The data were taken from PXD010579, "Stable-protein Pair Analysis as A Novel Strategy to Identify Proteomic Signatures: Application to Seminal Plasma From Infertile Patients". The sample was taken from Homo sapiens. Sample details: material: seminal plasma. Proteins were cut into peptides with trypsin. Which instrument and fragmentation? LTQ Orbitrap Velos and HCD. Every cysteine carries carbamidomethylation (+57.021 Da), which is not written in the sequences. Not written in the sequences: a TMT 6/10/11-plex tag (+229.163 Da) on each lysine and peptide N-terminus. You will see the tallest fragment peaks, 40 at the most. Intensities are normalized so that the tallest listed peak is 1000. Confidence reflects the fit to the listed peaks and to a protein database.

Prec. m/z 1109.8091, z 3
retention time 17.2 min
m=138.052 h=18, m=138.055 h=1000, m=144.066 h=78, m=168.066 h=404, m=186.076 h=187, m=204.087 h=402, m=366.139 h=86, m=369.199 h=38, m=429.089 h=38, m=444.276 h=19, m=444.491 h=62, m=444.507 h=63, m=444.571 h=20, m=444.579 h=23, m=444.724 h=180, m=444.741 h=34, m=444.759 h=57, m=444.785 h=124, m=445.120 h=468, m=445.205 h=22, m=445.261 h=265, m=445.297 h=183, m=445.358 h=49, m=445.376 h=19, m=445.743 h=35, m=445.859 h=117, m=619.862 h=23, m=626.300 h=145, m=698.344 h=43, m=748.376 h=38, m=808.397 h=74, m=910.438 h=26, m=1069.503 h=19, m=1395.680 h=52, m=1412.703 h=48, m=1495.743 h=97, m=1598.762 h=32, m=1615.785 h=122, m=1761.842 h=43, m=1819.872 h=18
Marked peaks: 369.199 (y3 +HGR), 626.300 (y5 +QE), 1069.503 (y9), 138.055 (HexNAc fragment oxonium), 144.066 (HexNAc fragment oxonium), 168.066 (HexNAc-2H2O oxonium), 186.076 (HexNAc-H2O oxonium), 204.087 (HexNAc oxonium), 366.139 (HexHexNAc oxonium), 808.397 (Y1^2+), 1412.703 (Y0), 1615.785 (Y1), 1761.842 (Y1+Fuc)
Peptide call: NLSQDQEHGR, glycosylated (about 1915 Da of glycan, composition uncertain)
How sure: probable